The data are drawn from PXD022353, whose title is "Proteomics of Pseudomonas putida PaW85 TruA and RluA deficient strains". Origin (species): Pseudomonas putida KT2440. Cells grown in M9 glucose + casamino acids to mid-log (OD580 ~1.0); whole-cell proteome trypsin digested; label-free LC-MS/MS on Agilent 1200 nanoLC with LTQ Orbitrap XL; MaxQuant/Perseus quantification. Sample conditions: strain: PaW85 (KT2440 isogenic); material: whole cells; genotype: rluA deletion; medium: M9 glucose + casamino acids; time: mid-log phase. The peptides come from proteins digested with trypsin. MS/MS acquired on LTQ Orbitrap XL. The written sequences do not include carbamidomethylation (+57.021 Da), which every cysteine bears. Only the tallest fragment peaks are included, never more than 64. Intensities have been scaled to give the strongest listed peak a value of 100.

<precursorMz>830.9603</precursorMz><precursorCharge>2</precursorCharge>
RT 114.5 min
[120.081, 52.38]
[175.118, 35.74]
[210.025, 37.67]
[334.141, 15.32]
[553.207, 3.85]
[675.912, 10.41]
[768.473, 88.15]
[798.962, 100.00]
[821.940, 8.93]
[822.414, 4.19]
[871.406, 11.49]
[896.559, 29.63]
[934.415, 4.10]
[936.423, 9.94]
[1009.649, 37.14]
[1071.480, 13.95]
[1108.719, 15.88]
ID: M[Oxidation]YGGQVIKPGNIIVR (confidence 90%)
Formula: C74H125N21O20S
Monoisotopic mass: 1659.9130 Da
Intensity explained: 67%
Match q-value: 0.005
Organism: Pseudomonas putida
Residues whose order the peaks leave open: M1-Y2, G3-Q5, P9-V14
Matched peaks:
  175.118 y1+
  768.473 y7+
  896.559 y8+
  1009.649 y9+
  1108.719 y10+
  675.912 y13++
  553.207 b5+
  798.962 precursor-CH4SO++